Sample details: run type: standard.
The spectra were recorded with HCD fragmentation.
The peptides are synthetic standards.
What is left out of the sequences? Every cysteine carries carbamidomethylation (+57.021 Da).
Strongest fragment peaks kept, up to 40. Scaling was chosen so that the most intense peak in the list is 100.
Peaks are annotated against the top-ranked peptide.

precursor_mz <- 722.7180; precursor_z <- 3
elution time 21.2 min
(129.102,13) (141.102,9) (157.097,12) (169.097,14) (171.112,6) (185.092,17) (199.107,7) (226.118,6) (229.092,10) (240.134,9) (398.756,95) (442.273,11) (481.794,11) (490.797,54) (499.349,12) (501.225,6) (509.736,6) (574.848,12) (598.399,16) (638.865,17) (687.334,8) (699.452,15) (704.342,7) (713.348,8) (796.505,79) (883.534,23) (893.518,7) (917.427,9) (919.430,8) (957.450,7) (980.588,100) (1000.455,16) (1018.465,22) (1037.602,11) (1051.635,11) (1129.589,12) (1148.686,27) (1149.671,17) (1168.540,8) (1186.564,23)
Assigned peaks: y(1)-H2O = 129.102 | internal-PA-CO = 141.102 | internal-PS-CO = 157.097 | internal-PA = 169.097 | internal-TP-CO = 171.112 | internal-PS = 185.092 | internal-TP = 199.107 | y(7)++ = 398.756 | y(8)++ = 442.273 | y(9)-H2O++ = 481.794 | y(9)++ = 490.797 | b(9)-NH3++ = 501.225 | b(9)++ = 509.736 | y(11)++ = 574.848 | y(5) = 598.399 | b(6) = 687.334 | y(6) = 699.452 | y(7) = 796.505 | y(8) = 883.534 | b(8) = 917.427 | y(9) = 980.588 | b(9)-H2O = 1000.455 | b(9) = 1018.465 | y(10) = 1051.635 | y(11) = 1148.686 | b(11)-H2O = 1168.540 | b(11) = 1186.564
Top hit: VDKETNTETPAPSPTVVRPK (highly likely, 90%)
Theoretical neutral mass: 2165.1328 Da
Share of listed intensity explained: 83%
Neutral mass: 2165.132 Da
Stretches of unproven order: V1-N6, T7-E8, V16-K20